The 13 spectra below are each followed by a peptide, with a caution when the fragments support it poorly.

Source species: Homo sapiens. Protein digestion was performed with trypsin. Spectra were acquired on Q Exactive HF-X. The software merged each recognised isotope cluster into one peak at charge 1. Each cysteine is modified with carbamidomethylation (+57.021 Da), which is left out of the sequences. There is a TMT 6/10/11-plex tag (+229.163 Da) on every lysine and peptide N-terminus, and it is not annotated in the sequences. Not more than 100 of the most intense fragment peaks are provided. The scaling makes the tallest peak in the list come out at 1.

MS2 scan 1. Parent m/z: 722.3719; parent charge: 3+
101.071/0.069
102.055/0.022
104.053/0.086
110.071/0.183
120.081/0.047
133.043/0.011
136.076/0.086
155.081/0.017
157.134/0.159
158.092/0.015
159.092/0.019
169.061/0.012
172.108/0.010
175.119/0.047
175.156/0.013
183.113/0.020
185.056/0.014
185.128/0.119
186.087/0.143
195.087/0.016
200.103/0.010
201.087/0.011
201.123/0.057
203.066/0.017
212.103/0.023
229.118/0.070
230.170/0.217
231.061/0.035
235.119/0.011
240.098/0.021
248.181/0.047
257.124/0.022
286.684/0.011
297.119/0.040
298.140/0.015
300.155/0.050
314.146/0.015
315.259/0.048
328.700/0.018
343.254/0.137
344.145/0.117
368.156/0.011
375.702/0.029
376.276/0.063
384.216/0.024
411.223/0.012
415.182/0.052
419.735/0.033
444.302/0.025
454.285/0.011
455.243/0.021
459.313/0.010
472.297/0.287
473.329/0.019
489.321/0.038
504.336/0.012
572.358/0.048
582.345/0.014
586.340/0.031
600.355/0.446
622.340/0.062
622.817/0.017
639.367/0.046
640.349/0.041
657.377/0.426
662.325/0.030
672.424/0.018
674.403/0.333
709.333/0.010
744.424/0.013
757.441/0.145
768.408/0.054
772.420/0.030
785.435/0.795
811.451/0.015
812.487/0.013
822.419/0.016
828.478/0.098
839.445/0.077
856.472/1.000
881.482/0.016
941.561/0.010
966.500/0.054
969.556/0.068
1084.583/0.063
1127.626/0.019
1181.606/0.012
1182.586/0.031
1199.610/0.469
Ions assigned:
104.05 imm M
110.07 imm H
120.08 imm F
159.09 imm W
230.17 tag ion
376.28 y1
455.24 b6^2+
586.34 b4
672.42 y4-64
744.42 a5
772.42 b5
966.50 b7
1182.59 y8-17
1199.61 y8
Peptide call: DAGLWHGMFANVM[Oxidation]NK, more likely than not; DAGLWHGM[Oxidation]FANVMNK, less likely
Too few site-determining ions to place the modification firmly.
Species: Homo sapiens

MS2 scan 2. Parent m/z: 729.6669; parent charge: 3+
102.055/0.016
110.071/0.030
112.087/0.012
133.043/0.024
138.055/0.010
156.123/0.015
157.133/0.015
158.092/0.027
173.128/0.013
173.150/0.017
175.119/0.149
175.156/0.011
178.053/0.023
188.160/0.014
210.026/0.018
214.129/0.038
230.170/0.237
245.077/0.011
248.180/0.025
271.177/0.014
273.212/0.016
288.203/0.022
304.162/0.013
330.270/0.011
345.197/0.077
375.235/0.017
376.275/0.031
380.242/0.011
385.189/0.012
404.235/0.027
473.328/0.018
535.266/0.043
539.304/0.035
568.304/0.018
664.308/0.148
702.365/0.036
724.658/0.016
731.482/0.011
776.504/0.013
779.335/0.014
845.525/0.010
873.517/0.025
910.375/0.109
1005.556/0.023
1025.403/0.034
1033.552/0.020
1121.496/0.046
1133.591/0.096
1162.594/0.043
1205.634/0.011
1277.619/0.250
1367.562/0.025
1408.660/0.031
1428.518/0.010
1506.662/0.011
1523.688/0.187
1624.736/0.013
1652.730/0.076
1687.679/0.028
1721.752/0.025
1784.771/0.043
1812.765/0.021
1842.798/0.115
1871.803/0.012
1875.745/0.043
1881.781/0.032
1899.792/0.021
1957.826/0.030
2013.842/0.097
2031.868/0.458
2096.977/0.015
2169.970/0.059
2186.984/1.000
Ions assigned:
102.06 imm E
112.09 imm R-17
133.04 imm C(cam)
158.09 y1-17
175.12 y1
230.17 tag ion
271.18 y2-17
288.20 y2
345.20 b1
375.24 y3
380.24 b3^2+
535.27 y4
664.31 y5
731.48 a3
779.34 y6
845.53 a4
873.52 b4
910.38 y7
1005.56 a5
1025.40 y8
1033.55 b5
1162.59 b6
1277.62 b7
1408.66 b8
1428.52 y11
1506.66 b9-17
1523.69 b9
1624.74 a10
1652.73 b10
1784.77 a11
1812.77 b11
1842.80 y13
1871.80 a12
1881.78 b12-18
1899.79 b12
2186.98 prec
Peptide call: DGKNCEDMDECSIR, almost certain
Chemical formula: C80[13C]8H145N23[15N]2O33S3 | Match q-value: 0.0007 | Species: Homo sapiens

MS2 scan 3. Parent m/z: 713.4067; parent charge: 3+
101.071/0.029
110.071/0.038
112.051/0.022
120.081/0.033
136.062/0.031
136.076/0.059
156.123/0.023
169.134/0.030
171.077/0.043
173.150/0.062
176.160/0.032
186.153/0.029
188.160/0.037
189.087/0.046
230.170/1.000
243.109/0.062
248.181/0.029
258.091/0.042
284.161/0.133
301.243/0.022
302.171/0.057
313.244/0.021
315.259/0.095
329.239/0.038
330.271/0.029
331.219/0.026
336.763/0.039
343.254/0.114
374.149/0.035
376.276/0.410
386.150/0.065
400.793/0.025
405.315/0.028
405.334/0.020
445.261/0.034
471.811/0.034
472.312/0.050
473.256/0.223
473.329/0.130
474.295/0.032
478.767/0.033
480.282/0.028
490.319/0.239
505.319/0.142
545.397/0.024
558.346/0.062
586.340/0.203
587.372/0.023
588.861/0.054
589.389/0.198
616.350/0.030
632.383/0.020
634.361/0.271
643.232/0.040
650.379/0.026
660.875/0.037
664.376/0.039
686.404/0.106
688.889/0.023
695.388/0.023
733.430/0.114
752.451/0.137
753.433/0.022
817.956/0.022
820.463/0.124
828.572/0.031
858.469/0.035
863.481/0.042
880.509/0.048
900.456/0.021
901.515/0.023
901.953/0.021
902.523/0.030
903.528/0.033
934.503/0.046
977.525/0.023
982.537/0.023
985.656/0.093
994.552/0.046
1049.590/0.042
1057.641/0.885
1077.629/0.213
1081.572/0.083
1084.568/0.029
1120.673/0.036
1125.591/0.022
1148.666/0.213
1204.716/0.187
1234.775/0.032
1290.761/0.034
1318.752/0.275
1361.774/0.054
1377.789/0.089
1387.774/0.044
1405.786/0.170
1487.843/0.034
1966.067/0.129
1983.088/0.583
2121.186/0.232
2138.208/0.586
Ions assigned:
101.07 imm Q
120.08 imm F
230.17 tag ion
315.26 a1
343.25 b1
376.28 y1
471.81 b4^2+
505.32 y2
616.35 y3-18
634.36 y3
733.43 y4
820.46 y5
828.57 b3
934.50 y6
1057.64 b5
1081.57 y7
1204.72 b6
1290.76 a7
1318.75 b7
1377.79 a8
1387.77 b8-18
1405.79 b8
2138.21 prec
Peptide call: LKQNDFNSVEEK, almost certain
Chemical formula: C86[13C]12H159N20[15N]3O29 | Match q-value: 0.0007 | Species: Homo sapiens

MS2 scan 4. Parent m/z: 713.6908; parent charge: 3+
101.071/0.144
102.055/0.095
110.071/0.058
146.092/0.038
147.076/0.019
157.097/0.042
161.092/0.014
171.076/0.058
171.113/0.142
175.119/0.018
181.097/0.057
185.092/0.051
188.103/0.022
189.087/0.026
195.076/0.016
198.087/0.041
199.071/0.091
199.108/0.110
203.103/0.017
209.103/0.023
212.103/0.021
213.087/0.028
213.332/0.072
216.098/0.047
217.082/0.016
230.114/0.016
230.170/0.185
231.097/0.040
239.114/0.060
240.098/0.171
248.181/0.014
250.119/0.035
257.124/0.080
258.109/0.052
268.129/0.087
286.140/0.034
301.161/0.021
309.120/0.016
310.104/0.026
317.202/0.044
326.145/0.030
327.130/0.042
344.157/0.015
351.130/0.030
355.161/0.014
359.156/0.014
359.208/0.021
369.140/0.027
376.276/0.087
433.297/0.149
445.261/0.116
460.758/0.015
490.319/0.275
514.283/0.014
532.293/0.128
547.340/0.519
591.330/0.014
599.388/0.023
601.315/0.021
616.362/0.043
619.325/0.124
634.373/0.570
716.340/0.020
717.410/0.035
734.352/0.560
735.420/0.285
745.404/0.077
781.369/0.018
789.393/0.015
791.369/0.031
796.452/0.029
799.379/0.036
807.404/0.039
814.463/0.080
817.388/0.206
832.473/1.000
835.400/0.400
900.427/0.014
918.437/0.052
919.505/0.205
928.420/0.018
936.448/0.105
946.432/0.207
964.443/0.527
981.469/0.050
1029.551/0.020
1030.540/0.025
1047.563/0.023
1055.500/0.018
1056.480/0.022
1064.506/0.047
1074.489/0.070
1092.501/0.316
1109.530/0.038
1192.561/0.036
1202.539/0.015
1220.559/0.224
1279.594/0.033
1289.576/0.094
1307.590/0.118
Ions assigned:
101.07 imm Q
102.06 imm E
157.10 int. SP-28
161.09 int. TS-28
171.08 int. TS-18
171.11 int. PT-28
181.10 int. PT-18
185.09 int. SP
188.10 int. QS-28
189.09 int. TS
198.09 int. QS-18
199.07 int. DT-18
199.11 int. PT
203.10 int. TE-28
213.09 int. TE-18
216.10 int. QS
217.08 int. DT
230.11 int. EQ-28
230.17 tag ion
231.10 int. TE
240.10 int. EQ-18
257.12 int. QQ
258.11 int. EQ
268.13 int. SPT-18
286.14 int. SPT
317.20 b1
326.15 int. QQS-18
344.16 int. QQS
359.16 int. TEQ
359.21 y6-18^2+
376.28 y1
433.30 y2
445.26 b2
490.32 y3
514.28 b3-18
532.29 b3
547.34 y4
591.33 a4
601.32 b4-18
616.36 y5-18
619.33 b4
634.37 y5
716.34 b5-18
717.41 y6-18
734.35 b5
735.42 y6
807.40 a6
814.46 y7-18
817.39 b6-18
832.47 y7
835.40 b6
919.51 y8
936.45 a7
946.43 b7-18
964.44 b7
1029.55 y9-18
1030.54 y9-17
1047.56 y9
1064.51 a8
1074.49 b8-18
1092.50 b8
1192.56 a9
1202.54 b9-18
1220.56 b9
1279.59 a10
1289.58 b10-18
1307.59 b10
Peptide call: SQSSDTEQQSPTSGGGK, almost certain
Chemical formula: C80[13C]8H145N23[15N]2O36 | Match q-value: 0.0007 | Species: Homo sapiens

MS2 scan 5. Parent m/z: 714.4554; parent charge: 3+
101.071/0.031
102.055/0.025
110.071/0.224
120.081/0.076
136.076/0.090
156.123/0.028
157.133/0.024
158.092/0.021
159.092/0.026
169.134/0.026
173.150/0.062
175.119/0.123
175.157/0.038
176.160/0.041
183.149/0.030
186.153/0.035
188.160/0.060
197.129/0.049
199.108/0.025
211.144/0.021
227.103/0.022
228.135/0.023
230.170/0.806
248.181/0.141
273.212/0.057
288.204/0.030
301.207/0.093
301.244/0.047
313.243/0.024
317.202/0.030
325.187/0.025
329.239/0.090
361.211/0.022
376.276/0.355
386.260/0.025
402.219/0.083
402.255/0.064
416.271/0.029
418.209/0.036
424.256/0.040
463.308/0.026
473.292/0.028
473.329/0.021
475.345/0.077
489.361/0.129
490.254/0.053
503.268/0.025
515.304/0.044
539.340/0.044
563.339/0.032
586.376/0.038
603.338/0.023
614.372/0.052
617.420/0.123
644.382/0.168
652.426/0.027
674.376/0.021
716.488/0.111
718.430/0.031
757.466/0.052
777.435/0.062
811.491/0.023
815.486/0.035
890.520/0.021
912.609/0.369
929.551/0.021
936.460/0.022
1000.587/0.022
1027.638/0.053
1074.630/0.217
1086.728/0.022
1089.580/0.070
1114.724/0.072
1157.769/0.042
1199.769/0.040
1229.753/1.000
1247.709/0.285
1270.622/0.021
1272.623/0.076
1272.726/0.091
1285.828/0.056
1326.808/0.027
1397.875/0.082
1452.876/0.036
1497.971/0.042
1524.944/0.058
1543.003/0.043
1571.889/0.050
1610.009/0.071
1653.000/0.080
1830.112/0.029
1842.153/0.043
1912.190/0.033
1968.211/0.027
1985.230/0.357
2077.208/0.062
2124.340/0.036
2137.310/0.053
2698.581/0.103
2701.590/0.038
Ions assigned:
101.07 imm Q
102.06 imm E
230.17 tag ion
273.21 a1
301.21 b1
376.28 y1
402.26 b2
424.26 int. PVVQ
489.36 y2
586.38 int. IKD
617.42 y3
644.38 b4
716.49 y4
757.47 b5
912.61 y6
1027.64 y7
1086.73 a6
1114.72 b6
1229.75 b7
1326.81 b8
1497.97 y9
1524.94 b10
1653.00 b11
Peptide call: ATLEIKDPVVQIK, almost certain
Chemical formula: C90[13C]12H176N19[15N]3O26 | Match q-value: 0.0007 | Species: Homo sapiens

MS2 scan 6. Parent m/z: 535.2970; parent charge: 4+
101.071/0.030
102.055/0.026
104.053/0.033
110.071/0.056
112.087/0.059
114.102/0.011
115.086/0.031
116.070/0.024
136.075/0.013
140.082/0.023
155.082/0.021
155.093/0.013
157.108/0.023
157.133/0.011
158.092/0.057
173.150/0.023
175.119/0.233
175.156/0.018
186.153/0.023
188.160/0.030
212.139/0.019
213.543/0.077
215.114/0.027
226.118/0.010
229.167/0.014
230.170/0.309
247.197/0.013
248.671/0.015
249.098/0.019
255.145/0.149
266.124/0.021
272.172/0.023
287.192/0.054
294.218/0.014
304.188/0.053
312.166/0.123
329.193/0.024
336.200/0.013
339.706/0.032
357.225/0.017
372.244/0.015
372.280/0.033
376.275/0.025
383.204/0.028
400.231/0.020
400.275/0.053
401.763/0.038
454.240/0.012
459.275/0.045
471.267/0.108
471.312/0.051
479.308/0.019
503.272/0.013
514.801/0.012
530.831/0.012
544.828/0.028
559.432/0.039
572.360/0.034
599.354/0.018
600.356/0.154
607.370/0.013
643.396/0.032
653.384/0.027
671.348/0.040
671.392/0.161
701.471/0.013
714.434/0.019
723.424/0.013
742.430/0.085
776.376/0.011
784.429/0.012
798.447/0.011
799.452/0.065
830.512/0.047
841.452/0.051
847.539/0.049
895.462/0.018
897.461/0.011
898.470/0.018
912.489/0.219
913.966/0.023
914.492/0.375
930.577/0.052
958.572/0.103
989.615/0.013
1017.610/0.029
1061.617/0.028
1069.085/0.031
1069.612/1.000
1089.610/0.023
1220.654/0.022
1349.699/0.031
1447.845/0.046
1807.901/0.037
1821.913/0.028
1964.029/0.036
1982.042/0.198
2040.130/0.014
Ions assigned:
101.07 imm Q
102.06 imm E
104.05 imm M
112.09 imm R-17
157.11 y1-18
158.09 y1-17
175.12 y1
230.17 tag ion
294.22 b1^2+
559.43 a1
701.47 b2
776.38 y10^2+
830.51 b3
930.58 a4
958.57 b4
1061.62 a5
1089.61 b5
1220.65 b6
1349.70 b7
Peptide call: KNEQMMEQKER, highly likely
Chemical formula: C81[13C]12H159N22[15N]3O27S2 | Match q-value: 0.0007 | Species: Homo sapiens

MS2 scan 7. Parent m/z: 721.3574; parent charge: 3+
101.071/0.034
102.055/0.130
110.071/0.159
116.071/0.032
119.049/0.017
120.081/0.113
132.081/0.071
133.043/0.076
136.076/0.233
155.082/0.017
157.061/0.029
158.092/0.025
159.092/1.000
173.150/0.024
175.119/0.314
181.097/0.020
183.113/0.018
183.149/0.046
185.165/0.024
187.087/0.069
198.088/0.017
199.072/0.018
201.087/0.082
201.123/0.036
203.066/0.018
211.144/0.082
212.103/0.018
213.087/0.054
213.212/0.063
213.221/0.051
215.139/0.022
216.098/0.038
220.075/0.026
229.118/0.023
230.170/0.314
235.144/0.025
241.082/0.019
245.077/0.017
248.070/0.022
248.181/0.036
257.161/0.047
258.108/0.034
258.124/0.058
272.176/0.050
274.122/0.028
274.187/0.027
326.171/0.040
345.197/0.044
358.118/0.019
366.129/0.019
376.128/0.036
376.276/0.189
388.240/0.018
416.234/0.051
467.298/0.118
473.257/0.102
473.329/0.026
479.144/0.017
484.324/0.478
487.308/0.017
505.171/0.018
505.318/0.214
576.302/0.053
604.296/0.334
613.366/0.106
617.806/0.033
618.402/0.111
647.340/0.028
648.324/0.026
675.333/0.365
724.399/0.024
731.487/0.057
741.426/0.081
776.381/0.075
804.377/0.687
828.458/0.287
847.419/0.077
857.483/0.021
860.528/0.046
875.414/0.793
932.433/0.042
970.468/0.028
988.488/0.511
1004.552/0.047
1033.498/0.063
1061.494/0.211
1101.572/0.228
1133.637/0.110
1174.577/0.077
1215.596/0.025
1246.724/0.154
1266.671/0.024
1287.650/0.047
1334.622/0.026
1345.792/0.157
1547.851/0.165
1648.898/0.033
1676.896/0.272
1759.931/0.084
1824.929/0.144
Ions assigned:
101.07 imm Q
102.06 imm E
133.04 imm C(cam)
158.09 y1-17
159.09 imm W
175.12 y1
183.15 int. PL-28
198.09 int. SQ-18
201.09 int. AE
211.14 int. PL
216.10 int. SQ
220.08 int. CS-28
230.17 tag ion
248.07 int. CS
257.16 y2-17
258.11 int. QE
258.12 int. AW
274.12 int. LC
274.19 y2
345.20 b1
358.12 int. CSQ-18
376.13 int. CSQ
388.24 a2
416.23 b2
467.30 y4-17
473.26 b3
484.32 y4
505.17 int. CSQE
576.30 a4
604.30 b4
613.37 y5
647.34 a5
675.33 b5
724.40 y6-17
741.43 y6
776.38 a6
804.38 b6
828.46 y7
847.42 a7
875.41 b7
988.49 y8
1033.50 a8
1061.49 b8
1101.57 y9
1174.58 b9
1287.65 y10
Peptide call: DAGMAEAWLCSQEPLVR, almost certain
Chemical formula: C90[13C]4H149N24[15N]O29S2 | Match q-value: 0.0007 | Species: Homo sapiens

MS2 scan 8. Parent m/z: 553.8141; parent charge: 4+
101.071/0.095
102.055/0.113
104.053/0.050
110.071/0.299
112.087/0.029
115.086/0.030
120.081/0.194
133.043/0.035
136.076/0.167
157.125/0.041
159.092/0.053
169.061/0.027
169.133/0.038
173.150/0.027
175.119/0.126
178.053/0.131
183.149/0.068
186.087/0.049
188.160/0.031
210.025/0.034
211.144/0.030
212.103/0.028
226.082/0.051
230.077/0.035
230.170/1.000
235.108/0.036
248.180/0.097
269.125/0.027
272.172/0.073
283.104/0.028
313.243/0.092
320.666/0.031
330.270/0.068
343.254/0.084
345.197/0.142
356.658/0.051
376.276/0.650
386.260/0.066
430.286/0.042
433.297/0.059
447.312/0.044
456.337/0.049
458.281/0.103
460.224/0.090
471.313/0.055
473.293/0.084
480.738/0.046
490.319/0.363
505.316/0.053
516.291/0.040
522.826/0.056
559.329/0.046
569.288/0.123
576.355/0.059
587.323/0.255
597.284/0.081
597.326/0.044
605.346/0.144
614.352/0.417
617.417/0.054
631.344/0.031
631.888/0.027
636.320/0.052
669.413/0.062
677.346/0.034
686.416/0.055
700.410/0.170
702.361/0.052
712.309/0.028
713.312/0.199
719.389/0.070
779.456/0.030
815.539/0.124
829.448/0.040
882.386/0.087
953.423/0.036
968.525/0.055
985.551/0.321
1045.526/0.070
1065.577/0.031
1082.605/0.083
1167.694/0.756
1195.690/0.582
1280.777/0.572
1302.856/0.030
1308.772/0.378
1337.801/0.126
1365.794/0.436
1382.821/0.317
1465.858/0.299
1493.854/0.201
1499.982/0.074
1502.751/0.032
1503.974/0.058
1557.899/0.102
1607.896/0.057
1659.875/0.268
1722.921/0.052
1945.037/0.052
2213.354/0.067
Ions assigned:
101.07 imm Q
102.06 imm E
112.09 imm R-17
230.17 tag ion
345.20 b1
376.28 y1
430.29 a2
458.28 b2
473.29 y2-17
490.32 y2
559.33 a3
587.32 b3
605.35 y3
614.35 y9^2+
700.41 b4
702.36 y4-17
719.39 y4
829.45 b5
968.53 b6-17
985.55 b6
1065.58 b7-17
1082.61 b7
1167.69 a8
1195.69 b8
1280.78 a9
1308.77 b9
1337.80 a10
1365.79 b10
1465.86 a11
1493.85 b11
1607.90 b12
1722.92 b13
Peptide call: DLEIERPILGQNDNK, almost certain
Chemical formula: C90[13C]8H164N24[15N]2O31 | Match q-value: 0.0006 | Species: Homo sapiens

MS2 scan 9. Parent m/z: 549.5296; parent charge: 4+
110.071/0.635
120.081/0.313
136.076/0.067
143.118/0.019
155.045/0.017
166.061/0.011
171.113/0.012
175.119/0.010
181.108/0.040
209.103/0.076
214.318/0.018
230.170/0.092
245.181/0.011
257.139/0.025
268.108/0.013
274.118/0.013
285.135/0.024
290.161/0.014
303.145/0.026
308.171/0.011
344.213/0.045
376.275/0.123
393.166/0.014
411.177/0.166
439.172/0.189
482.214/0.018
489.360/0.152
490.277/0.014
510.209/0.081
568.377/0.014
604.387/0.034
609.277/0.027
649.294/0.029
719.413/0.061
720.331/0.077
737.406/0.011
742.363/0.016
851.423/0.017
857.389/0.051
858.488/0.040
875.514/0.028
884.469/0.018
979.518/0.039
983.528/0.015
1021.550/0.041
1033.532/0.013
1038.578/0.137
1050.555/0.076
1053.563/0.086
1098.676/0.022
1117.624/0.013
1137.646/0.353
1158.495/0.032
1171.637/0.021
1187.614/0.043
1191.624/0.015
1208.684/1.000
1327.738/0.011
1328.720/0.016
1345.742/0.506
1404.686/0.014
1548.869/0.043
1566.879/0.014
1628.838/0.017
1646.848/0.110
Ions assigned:
110.07 imm H
120.08 imm F
136.08 imm Y
230.17 tag ion
344.21 b1
376.28 y1
737.41 y4
884.47 y5
Peptide call: NPGNQAAYEHFETMK, highly likely
Chemical formula: C91[13C]8H149N23[15N]2O29S | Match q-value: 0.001 | Species: Homo sapiens

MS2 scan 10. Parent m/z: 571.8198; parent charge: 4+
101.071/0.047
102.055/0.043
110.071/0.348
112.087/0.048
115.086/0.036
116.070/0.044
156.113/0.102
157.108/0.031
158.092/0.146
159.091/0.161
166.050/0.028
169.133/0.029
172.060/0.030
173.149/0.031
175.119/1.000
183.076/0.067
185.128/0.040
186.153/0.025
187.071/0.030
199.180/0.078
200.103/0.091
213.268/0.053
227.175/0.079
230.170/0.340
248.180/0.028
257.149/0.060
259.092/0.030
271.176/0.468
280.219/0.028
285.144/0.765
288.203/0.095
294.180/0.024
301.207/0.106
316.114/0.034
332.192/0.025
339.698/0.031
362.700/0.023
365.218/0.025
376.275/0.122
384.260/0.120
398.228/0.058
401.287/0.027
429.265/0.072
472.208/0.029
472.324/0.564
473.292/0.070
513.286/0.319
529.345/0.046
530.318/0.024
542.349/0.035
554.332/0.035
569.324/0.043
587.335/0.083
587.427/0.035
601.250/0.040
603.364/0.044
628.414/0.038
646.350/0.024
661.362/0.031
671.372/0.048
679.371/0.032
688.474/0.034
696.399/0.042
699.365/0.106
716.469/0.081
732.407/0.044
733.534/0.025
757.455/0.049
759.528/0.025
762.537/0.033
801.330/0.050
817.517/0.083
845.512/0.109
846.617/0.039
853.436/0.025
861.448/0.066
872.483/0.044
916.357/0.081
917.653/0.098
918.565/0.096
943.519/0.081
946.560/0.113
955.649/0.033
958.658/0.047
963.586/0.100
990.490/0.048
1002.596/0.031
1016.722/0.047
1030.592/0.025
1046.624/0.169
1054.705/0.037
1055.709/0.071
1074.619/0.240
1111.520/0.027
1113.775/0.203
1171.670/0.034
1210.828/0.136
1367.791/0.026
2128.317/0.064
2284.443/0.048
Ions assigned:
101.07 imm Q
230.17 tag ion
301.21 b1
376.28 y1
429.27 b3
542.35 b4
733.53 y2
1367.79 y8
Peptide call: AGALQCSPSDAYTKK, highly likely
Chemical formula: C91[13C]12H169N22[15N]3O30S | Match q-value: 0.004 | Species: Homo sapiens

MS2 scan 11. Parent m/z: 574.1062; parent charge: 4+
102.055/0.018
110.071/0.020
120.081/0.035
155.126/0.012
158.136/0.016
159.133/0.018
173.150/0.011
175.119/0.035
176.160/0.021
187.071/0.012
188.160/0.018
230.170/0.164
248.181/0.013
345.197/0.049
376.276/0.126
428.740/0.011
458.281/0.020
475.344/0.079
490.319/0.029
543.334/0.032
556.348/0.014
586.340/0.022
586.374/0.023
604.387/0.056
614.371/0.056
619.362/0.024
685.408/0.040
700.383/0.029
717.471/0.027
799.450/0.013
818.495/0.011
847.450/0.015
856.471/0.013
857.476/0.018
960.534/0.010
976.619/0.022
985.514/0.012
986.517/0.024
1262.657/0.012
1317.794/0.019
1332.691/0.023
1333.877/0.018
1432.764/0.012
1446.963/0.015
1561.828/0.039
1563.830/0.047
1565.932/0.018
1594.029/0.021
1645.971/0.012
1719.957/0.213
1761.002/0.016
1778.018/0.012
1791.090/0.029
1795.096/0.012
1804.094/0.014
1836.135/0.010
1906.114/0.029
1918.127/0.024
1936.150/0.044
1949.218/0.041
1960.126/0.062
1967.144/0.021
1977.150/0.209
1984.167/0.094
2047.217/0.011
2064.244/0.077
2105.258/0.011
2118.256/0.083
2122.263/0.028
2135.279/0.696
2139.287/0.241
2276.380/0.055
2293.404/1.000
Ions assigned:
102.06 imm E
120.08 imm F
230.17 tag ion
345.20 b1
376.28 y1
458.28 b2
490.32 y2
586.34 b3
619.36 y3
700.38 b4
847.45 b5
960.53 b6
976.62 y4
1317.79 b7
1333.88 y5
1446.96 y6
1594.03 y7
1804.09 b9
1836.14 y9
1918.13 b10
1949.22 y10
2293.40 prec
Peptide call: DLQNFLKKENK, highly likely
Chemical formula: C93[13C]16H181N21[15N]4O27 | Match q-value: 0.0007 | Species: Homo sapiens

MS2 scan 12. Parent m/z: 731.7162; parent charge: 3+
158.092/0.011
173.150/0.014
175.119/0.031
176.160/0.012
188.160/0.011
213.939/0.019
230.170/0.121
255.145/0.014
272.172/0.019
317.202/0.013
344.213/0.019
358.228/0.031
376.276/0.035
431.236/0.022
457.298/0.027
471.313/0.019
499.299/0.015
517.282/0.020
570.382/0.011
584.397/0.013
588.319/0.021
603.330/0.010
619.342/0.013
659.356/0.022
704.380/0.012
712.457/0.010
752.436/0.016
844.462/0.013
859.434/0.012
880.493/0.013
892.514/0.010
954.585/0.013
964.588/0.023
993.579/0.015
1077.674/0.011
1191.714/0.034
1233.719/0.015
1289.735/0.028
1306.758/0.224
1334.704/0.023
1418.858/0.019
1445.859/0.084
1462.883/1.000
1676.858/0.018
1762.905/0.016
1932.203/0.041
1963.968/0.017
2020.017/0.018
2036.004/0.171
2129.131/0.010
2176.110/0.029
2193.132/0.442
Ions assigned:
158.09 y1-17
175.12 y1
230.17 tag ion
317.20 b1
431.24 y5
517.28 b3
588.32 b4
659.36 b5
859.43 b7
1334.70 y11
1676.86 y15
1762.91 b13
2193.13 prec
Peptide call: SAEAAAEATKNMEAGAGR, highly likely
Chemical formula: C84[13C]8H155N25[15N]2O32S | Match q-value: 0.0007 | Species: Homo sapiens

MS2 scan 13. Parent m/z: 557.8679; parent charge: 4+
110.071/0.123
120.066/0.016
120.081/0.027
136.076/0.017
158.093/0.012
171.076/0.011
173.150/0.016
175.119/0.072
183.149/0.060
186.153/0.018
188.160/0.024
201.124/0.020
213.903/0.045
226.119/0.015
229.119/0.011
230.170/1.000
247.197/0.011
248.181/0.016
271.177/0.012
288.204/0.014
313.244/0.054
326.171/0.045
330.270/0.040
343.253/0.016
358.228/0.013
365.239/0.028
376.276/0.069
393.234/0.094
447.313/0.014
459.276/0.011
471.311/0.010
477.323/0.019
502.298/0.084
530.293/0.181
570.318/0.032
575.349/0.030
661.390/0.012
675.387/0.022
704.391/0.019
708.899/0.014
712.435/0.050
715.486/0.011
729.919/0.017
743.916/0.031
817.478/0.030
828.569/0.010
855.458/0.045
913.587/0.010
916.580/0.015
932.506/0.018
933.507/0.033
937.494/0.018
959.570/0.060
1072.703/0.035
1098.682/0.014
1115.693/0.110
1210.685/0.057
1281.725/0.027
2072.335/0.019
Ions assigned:
230.17 tag ion
358.23 b1
376.28 y1
477.32 y2
715.49 b2
Peptide call: QKPELLNKITK, highly likely
Chemical formula: C91[13C]16H186N20[15N]4O25 | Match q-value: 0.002 | Species: Homo sapiens